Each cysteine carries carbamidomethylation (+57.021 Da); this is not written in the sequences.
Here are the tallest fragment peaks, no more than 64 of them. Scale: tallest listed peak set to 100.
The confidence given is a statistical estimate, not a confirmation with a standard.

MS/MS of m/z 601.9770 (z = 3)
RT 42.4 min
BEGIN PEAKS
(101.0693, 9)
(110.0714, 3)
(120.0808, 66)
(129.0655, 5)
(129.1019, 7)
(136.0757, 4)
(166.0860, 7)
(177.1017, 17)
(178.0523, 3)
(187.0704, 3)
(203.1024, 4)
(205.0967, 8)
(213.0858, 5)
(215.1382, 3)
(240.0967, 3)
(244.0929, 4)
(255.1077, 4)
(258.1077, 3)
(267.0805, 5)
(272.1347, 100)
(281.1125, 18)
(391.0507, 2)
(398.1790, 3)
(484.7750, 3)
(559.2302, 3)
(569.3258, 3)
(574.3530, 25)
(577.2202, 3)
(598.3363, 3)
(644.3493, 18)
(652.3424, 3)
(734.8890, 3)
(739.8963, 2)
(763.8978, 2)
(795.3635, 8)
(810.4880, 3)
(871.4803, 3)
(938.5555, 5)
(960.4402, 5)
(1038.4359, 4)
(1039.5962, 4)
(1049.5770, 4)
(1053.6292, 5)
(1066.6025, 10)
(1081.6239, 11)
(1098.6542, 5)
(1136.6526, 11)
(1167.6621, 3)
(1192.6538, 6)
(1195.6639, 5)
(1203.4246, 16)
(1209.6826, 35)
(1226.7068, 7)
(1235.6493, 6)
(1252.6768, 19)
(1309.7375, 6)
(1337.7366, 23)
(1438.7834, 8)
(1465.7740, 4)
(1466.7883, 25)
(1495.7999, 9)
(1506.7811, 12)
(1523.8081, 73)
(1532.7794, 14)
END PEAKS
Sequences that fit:
1. RDPRIKMALQQEGFD (prob. 99%)
Elemental formula: C77H126N24O24S
Calculated monoisotopic mass: 1802.9098 Da
Precursor mass error: -0.3 ppm
Bonds covered: 7 of 14
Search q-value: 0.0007
Source protein: Neuroendocrine convertase 2 (Pcsk2, P21661)
Protein positions: 90-104
Observed mass: 1802.909 Da
Order not fixed by the main ion series: R1-D2, P3-A8, F14-D15
Labelled peaks: {"272.1347": "b2", "1523.8081": "b13", "120.0808": "imm. F", "1209.6826": "b10", "1466.7883": "b12", "1337.7366": "b11", "281.1125": "y2", "177.1017": "internal GF-CO", "1532.7794": "y13", "1506.7811": "b13-NH3", "1081.6239": "b9", "101.0693": "imm. Q", "1438.7834": "a12", "205.0967": "internal GF", "1192.6538": "b10-NH3", "213.0858": "internal DP", "1053.6292": "a9", "255.1077": "b2-NH3", "240.0967": "internal QE-H2O", "577.2202": "y5-H2O", "258.1077": "internal QE", "187.0704": "internal EG", "484.7750": "b8²⁺"}

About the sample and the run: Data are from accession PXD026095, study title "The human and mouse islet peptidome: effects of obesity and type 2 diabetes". Species listed for the study: Homo sapiens and Mus musculus. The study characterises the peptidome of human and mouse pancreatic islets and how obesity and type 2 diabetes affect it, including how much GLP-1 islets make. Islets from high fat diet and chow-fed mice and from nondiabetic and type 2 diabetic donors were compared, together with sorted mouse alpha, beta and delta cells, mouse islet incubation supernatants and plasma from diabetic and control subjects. Proteolytic digestion was not part of the sample preparation. MS instrument: Q Exactive.